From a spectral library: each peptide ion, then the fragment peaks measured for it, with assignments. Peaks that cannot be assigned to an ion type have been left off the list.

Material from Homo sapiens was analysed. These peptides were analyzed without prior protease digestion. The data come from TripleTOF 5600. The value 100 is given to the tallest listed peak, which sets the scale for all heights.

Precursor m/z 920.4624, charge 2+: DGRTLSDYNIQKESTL
136.075 6 Y immonium
312.128 4 b3-NH3
329.154 8 b3
386.201 5 internal QKE
413.176 5 b4-NH3
430.204 5 b4
446.223 4 internal KEST
511.729 4 b9++
515.289 4 a5
543.287 9 b5
559.305 4 y5-H2O
568.269 5 b10++
577.316 24 y5
612.308 4 b6-H2O
630.317 21 b6
687.366 9 y6-H2O
705.374 10 y6
727.338 7 b7-H2O
745.347 99 b7
760.871 29 b13++
804.383 14 b14++
845.907 4 b15-H2O++
854.909 6 b15++
862.941 15 y15++
908.411 28 b8
1022.458 100 b9
1095.564 9 y9
1107.546 66 a10
1135.536 54 b10
1245.570 6 b11-H2O
1263.601 83 b11
1391.692 16 b12
1502.714 24 b13-H2O
1589.755 8 b14-H2O
Confidence: 99%

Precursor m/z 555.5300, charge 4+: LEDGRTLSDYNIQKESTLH
110.072 23 H immonium
136.075 19 Y immonium
156.076 41 y1
203.066 5 internal SD
215.138 39 a2
243.133 19 b2
269.160 9 y2
278.113 7 internal YN
457.240 12 y4
568.268 7 y5-H2O
586.283 18 y5
654.319 8 b6-H2O
659.660 11 y17+++
672.325 6 b6
702.673 7 y18+++
714.377 28 y6
824.426 5 y7-H2O
825.414 24 y7-NH3
842.435 20 y7
955.526 6 y8
987.483 7 b9
1133.497 6 b10-NH3
1232.628 10 y10
1434.688 14 y12
1861.926 18 y16
1932.922 5 b17-H2O
1976.963 100 y17
2087.992 11 y18-H2O
2106.003 80 y18
2219.089 81 parent
Confidence: 99%

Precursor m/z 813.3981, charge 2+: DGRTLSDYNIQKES
136.077 6 Y immonium
217.082 5 y2-H2O
242.150 3 internal IQ
257.162 5 internal QK
278.115 5 internal YN
312.131 3 b3-NH3
329.159 6 b3
363.189 22 y3
386.205 6 internal QKE
413.179 4 b4-NH3
430.205 4 b4
473.238 8 y4-H2O
474.222 5 y4-NH3
491.248 7 y4
515.295 4 a5
543.290 8 b5
568.274 4 b10++
612.312 3 b6-H2O
630.323 19 b6
727.342 7 b7-H2O
745.353 81 b7
804.886 6 parent-NH3++
881.442 7 y7
908.418 30 b8
994.466 16 a9
1022.460 100 b9
1107.552 64 a10
1117.518 4 b10-H2O
1135.547 48 b10
1235.613 26 a11
1245.580 3 b11-H2O
1246.583 6 b11-NH3
1263.607 68 b11
1374.669 4 b12-NH3
1391.705 8 b12
1502.730 16 b13-H2O
1510.754 10 y13
1520.741 36 b13
1625.782 60 parent
Confidence: 99%